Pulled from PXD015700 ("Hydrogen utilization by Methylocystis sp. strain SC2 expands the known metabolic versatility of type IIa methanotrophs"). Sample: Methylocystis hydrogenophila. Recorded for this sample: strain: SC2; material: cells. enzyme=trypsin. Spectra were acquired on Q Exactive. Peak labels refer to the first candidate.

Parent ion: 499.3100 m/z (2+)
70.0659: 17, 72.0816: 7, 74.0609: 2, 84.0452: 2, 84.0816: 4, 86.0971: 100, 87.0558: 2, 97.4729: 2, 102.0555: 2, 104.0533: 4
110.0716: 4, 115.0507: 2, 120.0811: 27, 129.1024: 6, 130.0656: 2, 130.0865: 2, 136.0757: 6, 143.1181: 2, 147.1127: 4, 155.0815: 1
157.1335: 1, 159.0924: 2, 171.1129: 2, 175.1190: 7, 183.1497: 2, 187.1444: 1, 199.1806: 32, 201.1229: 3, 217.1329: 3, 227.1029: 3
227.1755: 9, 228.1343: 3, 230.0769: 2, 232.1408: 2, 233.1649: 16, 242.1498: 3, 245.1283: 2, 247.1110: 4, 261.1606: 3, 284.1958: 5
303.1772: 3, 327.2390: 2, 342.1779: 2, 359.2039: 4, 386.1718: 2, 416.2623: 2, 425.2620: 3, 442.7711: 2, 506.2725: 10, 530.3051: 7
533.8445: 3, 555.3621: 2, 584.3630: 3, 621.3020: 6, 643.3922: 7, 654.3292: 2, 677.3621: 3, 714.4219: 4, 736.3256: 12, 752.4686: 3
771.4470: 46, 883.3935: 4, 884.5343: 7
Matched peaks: 175.1190 y1 +R | 232.1408 y2 +G | 303.1772 y3 +A | 416.2623 y4 +L | 530.3051 y5 +N | 643.3922 y6 +L | 714.4219 y7 +A | 771.4470 y8 +G | 884.5343 y9 +L | 442.7711 y9++ | 227.1755 b2 +IL | 284.1958 b3 +G | 199.1806 a2 | 143.1181 internal LG-CO | 171.1129 internal LG | 228.1343 internal LN | 242.1498 internal LGA | 86.0971 Imm-L/I | 87.0558 Imm-N
Top hit: ILGALNLAGR, secure
Molecular formula: C44H80N14O12; Backbone bonds with an ion: 9 of 9; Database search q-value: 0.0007; Observed mass: 996.605 Da; Order taken from the database: none